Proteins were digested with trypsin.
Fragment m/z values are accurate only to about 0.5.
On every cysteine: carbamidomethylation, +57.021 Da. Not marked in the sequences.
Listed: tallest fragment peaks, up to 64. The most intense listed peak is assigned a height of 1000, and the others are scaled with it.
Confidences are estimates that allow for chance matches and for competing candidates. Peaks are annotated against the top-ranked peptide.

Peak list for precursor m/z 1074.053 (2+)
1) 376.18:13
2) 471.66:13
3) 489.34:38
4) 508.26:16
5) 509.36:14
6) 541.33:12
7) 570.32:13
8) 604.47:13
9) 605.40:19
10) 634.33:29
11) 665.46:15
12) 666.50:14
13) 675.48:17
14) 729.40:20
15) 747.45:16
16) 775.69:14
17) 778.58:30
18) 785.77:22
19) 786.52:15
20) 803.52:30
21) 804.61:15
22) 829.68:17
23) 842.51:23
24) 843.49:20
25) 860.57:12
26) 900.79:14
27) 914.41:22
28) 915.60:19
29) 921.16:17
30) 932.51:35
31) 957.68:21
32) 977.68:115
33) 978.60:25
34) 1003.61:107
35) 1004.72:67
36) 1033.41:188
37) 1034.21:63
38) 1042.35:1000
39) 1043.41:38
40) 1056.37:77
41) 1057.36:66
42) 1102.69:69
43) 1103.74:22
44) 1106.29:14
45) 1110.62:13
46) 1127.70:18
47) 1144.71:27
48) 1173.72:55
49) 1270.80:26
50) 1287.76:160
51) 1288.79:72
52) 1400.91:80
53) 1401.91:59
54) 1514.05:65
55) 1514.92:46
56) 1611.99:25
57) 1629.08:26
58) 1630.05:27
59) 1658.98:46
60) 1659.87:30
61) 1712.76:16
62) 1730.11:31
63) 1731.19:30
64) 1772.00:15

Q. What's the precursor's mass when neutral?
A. First m/z − 1.00728, then × 2: 2146.091 Da.

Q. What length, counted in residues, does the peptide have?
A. Peptide length = 19 residues.

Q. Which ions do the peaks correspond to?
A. 489.34: y4; 604.47: y5 +D; 675.48: y6 +A; 803.52: y7 +Q; 932.51: y8 +E; 1003.61: y9 +A; 1102.69: y10 +V; 1173.72: y11 +A; 1287.76: y12 +N; 1144.71: b10; 1658.98: b15; 1270.80: y12-NH3; 842.51: b7-H2O; 804.61: y7 M+1; 1004.72: y9 M+1; 1103.74: y10 M+1; 1288.79: y12 M+1; 1659.87: b15 M+1

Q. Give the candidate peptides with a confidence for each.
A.
1. [+42.0106]-M[+15.9949]NKTDLVNAVAEQADLTKK (highly likely, 95%)

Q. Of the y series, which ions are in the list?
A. y4, y5, y6, y7, y8, y9, y10, y11 and y12.

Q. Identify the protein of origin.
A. HU family DNA-binding protein (D7S40_03100, A0A641ABM2), residues 1 to 19.

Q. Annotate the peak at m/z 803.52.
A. Peak at m/z 803.52, assigned y7: the last 7 residues (QADLTKK), charge 1+.